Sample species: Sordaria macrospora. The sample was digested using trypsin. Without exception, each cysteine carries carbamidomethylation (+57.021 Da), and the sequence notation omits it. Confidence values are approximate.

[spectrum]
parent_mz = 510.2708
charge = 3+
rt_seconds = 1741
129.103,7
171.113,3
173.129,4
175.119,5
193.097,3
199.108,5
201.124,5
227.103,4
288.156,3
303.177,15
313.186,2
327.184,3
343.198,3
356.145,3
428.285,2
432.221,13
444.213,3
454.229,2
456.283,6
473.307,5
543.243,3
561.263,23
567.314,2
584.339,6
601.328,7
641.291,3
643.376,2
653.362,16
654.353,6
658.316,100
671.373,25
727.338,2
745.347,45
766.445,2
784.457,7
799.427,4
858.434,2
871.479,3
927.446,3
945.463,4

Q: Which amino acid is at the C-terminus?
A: Residue: arginine (R).

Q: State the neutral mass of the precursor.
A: 1527.791 Da, where the mass equals 3 times (m/z − 1.00728).

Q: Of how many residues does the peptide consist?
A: The peptide has 13 residues.

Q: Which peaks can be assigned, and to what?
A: internal SL-CO = 173.129 | y1 = 175.119 | internal PE-CO = 199.108 | internal SL = 201.124 | internal PE = 227.103 | internal SLS = 288.156 | y2 = 303.177 | b6-H2O²⁺ = 327.184 | b3 = 343.198 | internal PEE = 356.145 | a4 = 428.285 | y3 = 432.221 | b4 = 456.283 | y4 = 561.263 | b5-NH3 = 567.314 | b5 = 584.339 | y5-NH3 = 641.291 | a6 = 643.376 | b6-H2O = 653.362 | b6-NH3 = 654.353 | y5 = 658.316 | b6 = 671.373 | y6-H2O = 727.338 | y6 = 745.347 | b7-H2O = 766.445 | b7 = 784.457 | y7 = 858.434 | y8-H2O = 927.446 | y8 = 945.463

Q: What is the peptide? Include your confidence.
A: KVDIQSLSPEEQR
Conf.: confident
Not ruled out: none found

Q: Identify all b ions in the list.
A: b3, b4, b5, b6 and b7.

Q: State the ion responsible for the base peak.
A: That's y5 at m/z 658.316, in other words the last 5 residues (PEEQR), charge 1+.

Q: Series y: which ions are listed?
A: y1, y2, y3, y4, y5, y6, y7 and y8.

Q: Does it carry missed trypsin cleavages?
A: 1 altogether: after K1.